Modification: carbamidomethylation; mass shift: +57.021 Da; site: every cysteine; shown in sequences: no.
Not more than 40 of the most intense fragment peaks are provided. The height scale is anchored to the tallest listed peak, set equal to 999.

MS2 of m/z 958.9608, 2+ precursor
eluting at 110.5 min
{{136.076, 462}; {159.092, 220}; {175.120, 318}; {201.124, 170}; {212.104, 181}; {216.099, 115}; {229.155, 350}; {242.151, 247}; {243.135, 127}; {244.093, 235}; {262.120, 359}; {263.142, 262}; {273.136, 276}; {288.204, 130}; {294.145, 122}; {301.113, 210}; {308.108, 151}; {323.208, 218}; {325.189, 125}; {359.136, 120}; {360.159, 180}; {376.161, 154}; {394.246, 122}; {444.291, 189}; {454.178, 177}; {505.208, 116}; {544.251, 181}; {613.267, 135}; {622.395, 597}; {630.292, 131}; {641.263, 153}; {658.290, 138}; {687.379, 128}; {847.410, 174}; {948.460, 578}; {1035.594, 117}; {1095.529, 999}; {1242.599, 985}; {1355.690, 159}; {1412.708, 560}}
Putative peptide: FNNEGLFFTCNEGVIR
Conf.: confident, 99%
PTMs: only the fixed ones; Elemental formula: C85H125N23O26S; Precursor mass error: +9.6 ppm; Intensity explained: 55%; Source protein: Claudin (NEMVEDRAFT_v1g231702, A7REZ1); Organism: Nematostella vectensis; Neutral mass: 1915.907 Da; Stretches of unproven order: F1-N2, N11-E12, G13-V14
Explained peaks:
{{136.076, 462} n/a; {159.092, 220} n/a; {175.120, 318} y1; {201.124, 170} n/a; {212.104, 181} n/a; {216.099, 115} internal NE-CO; {229.155, 350} n/a; {242.151, 247} n/a; {243.135, 127} n/a; {244.093, 235} internal NE; {262.120, 359} b2; {263.142, 262} n/a; {273.136, 276} n/a; {288.204, 130} y2; {294.145, 122} n/a; {301.113, 210} internal NEG; {308.108, 151} n/a; {323.208, 218} n/a; {325.189, 125} n/a; {359.136, 120} b3-NH3; {360.159, 180} n/a; {376.161, 154} b3; {394.246, 122} n/a; {444.291, 189} y4; {454.178, 177} n/a; {505.208, 116} b4; {544.251, 181} n/a; {613.267, 135} n/a; {622.395, 597} n/a; {630.292, 131} n/a; {641.263, 153} n/a; {658.290, 138} b6-NH3; {687.379, 128} y6; {847.410, 174} y7; {948.460, 578} y8; {1035.594, 117} n/a; {1095.529, 999} y9; {1242.599, 985} y10; {1355.690, 159} y11; {1412.708, 560} y12}

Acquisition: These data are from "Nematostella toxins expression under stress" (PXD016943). The sample derives from Nematostella vectensis. Protein digestion was performed with trypsin. Setup: Q Exactive, HCD.